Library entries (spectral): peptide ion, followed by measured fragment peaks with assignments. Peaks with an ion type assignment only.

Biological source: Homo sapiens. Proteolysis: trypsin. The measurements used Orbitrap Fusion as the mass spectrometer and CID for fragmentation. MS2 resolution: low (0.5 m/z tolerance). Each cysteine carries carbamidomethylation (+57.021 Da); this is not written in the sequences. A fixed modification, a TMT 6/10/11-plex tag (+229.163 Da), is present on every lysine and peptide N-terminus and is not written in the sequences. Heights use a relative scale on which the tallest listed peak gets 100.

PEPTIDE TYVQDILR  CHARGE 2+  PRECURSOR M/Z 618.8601
- 836.42	100 [b5]
- 401.30	67 [y3]
- 609.71	26 [precursor-H2O²⁺]
- 949.51	16 [b6]
- 1062.54	15 [b7]
- 593.43	13 [b3]
- 906.46	12 [y7]
- 721.49	7 [b4]
- 494.19	7 [b2]
- 837.39	6 [b5 iso1]
- 743.37	5 [y6]
- 331.24	5 [b1]
- 271.17	3 [y2-NH3]
- 907.32	3 [y7 iso1]
- 402.38	3 [y3 iso1]
- 818.33	3 [b5-H2O]
Posterior probability: 99%